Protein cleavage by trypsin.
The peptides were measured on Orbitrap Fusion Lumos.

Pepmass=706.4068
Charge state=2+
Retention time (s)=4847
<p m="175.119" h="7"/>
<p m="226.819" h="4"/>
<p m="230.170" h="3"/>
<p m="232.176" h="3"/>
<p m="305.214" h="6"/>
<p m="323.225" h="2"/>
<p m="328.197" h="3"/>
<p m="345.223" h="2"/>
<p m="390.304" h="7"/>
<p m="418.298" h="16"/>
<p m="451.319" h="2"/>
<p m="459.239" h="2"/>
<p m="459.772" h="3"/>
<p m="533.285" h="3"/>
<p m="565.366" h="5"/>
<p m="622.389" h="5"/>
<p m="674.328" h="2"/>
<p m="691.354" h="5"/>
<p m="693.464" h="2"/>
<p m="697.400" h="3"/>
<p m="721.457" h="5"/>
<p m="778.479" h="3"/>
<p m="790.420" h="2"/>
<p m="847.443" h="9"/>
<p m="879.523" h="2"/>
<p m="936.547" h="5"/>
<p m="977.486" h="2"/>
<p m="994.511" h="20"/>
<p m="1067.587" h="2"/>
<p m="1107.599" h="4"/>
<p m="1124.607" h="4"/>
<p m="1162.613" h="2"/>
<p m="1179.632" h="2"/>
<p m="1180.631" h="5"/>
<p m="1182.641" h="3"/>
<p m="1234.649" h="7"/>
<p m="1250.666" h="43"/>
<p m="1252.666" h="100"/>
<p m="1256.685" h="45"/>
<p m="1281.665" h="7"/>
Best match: (+304.21)-LFGVGTGMGLR
How sure: 99%
Other possibilities: none
Modifications: a TMTpro tag on the N-terminus
Chemical formula: C57[13C]7H107N15[15N]2O16S
Calculated mass: 1410.7978 Da
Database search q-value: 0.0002
Neutral mass: 1410.799 Da
Order not shown by the fragments: none
Peak annotations:
175.119,y1
305.214,cleaved tag
328.197,y3-NH3
345.223,y3
390.304,a1
418.298,b1
459.239,y4-NH3
533.285,y5
565.366,b2
622.389,b3
674.328,y7-NH3
691.354,y7
693.464,a4
697.400,precursor-H2O++
721.457,b4
778.479,b5
790.420,y8
847.443,y9
879.523,b6
936.547,b7
977.486,y10-NH3
994.511,y10
1067.587,b8
1124.607,b9